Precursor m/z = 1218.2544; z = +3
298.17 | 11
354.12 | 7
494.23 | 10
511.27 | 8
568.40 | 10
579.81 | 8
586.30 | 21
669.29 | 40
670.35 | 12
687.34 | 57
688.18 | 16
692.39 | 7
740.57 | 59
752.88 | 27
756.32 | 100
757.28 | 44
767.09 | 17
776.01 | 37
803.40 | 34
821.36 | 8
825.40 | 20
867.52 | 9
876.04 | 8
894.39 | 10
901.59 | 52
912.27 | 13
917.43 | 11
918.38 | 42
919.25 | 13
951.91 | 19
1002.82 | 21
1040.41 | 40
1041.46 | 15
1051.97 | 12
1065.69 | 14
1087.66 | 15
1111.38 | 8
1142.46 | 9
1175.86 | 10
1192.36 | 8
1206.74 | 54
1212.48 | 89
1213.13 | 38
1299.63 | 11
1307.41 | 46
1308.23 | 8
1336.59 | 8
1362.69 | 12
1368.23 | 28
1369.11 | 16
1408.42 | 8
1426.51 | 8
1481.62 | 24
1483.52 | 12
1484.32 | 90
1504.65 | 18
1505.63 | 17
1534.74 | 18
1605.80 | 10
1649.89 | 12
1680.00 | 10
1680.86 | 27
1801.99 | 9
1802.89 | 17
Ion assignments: 692.39 y6; 821.36 y7 +E; 918.38 y8 +P; 1142.46 y10 +SH; 1336.59 y12 +GH; 1504.65 y14 +PA; 752.88 y14++; 1605.80 y15 +T; 803.40 y15++; 901.59 y17++ +PV; 951.91 y18++ +T; 1002.82 y19++ +T; 1051.97 y20++ +V; 1087.66 y21++ +A; 1307.41 y26++; 1483.52 y29++ +PQQ; 1534.74 y30++ +T; 1175.86 y34+++; 586.30 b5; 687.34 b6 +T; 912.27 b8 +PQ; 1040.41 b9 +Q; 740.57 b14++; 776.01 b15++ +A; 1649.89 b16 +V; 825.40 b16++; 876.04 b17++ +T; 1299.63 b26++; 1368.23 b27++ +H; 1481.62 b29++ +PE; 894.39 b8-H2O; 917.43 b18-H2O++; 756.32 a7; 1212.48 p-H2O+++; 688.18 b6 13C; 919.25 y8 13C; 1041.46 b9 13C; 1505.63 y14 13C
Possible sequences:
1) KAQEETPQQPEAAAAVTTPVTPAGHSHPETNSNEK 0.99
Modified residues: none; Theoretical neutral mass: 3651.7401 Da; Matched intensity: 66%; Bond coverage: 18 of 34; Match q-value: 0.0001; Protein: Band 4.1-like protein 1 (Epb41l1, Q9Z2H5); Location: 13-47

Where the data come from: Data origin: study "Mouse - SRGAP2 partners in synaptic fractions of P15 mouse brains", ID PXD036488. Sample organism: Mus musculus. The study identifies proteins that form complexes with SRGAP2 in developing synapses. Experimental condition: strain: Swiss; material: brain synaptic membrane fraction; time: postnatal day 15; extract: co-immunoprecipitation, on-bead tryptic digest. Digestion: trypsin. Fragmentation: HCD; instrument: Orbitrap Fusion. Low-resolution MS/MS; allow 0.5 m/z on fragment masses.